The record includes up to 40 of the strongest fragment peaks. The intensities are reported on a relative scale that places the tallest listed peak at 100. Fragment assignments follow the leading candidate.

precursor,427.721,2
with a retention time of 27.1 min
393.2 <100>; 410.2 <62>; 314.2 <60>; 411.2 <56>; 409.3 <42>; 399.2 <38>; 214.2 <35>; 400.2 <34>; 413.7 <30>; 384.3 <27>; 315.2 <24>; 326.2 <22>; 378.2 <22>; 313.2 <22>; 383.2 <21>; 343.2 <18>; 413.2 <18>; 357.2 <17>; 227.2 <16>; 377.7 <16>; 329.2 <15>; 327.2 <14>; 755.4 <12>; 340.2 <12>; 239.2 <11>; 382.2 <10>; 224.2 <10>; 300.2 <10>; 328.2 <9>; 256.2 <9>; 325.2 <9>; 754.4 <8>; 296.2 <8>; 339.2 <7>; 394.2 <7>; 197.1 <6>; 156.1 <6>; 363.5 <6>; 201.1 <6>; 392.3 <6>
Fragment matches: 156.1 = y(1) | 227.2 = y(2) | 409.3 = b(4)-H2O | 314.2 = y(3) or b(3)
Likeliest peptide: LEALNSAH (prob. 55%) or VPGEEPAR (prob. 15%)
The evidence is split between these peptides.

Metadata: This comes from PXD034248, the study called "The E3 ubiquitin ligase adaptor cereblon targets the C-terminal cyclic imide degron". The sample was prepared from Homo sapiens. The digest was prepared with trypsin. Ions fragmented via CID. MS2 resolution: low (0.5 m/z tolerance).